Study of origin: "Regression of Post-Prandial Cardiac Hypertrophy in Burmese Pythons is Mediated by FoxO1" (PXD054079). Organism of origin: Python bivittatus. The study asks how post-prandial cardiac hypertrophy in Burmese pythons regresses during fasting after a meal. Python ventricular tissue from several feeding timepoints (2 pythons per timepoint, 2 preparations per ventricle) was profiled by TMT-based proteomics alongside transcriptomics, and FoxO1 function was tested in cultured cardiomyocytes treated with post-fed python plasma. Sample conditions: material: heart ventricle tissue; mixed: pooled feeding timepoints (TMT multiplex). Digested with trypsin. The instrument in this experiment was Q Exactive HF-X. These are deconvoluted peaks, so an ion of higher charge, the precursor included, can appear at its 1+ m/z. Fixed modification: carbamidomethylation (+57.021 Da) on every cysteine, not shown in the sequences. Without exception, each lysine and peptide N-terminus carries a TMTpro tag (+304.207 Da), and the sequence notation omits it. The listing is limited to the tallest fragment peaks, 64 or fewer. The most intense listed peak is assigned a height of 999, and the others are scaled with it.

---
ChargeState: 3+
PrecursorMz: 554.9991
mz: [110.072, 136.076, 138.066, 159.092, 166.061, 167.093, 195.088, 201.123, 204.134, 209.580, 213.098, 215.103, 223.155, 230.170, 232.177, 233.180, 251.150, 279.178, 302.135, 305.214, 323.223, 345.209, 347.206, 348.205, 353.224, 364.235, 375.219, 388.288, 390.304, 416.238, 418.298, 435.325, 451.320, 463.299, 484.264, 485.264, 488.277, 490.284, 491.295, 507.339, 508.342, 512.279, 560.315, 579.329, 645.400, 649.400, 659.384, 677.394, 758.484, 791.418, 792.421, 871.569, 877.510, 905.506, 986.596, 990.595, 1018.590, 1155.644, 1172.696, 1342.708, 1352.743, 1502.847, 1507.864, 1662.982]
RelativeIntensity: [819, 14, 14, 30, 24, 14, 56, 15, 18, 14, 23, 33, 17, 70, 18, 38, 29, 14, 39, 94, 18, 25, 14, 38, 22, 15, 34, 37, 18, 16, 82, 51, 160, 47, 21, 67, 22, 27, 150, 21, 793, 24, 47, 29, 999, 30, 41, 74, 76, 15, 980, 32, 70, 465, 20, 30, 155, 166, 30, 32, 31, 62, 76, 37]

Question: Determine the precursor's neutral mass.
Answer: 1661.975 Da, which is the difference m/z − 1.00728 multiplied by 3.

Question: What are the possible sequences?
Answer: WSVDLIHGK
Match confidence: 99%

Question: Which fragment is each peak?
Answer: 451.32 [y1 +K]; 508.34 [y2 +G]; 645.40 [y3 +H]; 758.48 [y4 +I]; 871.57 [y5 +L]; 986.60 [y6 +D]; 1172.70 [y8 +SV]; 491.30 [b1 +W]; 677.39 [b3 +SV]; 792.42 [b4 +D]; 905.51 [b5 +L]; 1018.59 [b6 +I]; 1155.64 [b7 +H]; 560.32 [b2-H2O]; 659.38 [b3-H2O]; 463.30 [a1]; 649.40 [a3]; 877.51 [a5]; 990.60 [a6]; 1662.98 [precursor]; 167.09 [int(HG-CO)]; 195.09 [int(HG)]; 215.10 [int(VD)]; 223.16 [int(IH-CO)]; 251.15 [int(IH)]; 302.14 [int(SVD)]; 364.24 [int(LIH)]; 110.07 [imm(H)]; 159.09 [imm(W)]; 305.21 [intact tag]

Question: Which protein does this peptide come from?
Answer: Beta-parvin (PARVB, A0A9F2KTT0), residues 117 to 125.

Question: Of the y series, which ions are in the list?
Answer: y1, y2, y3, y4, y5, y6 and y8.

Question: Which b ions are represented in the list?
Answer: b1, b3, b4, b5, b6 and b7.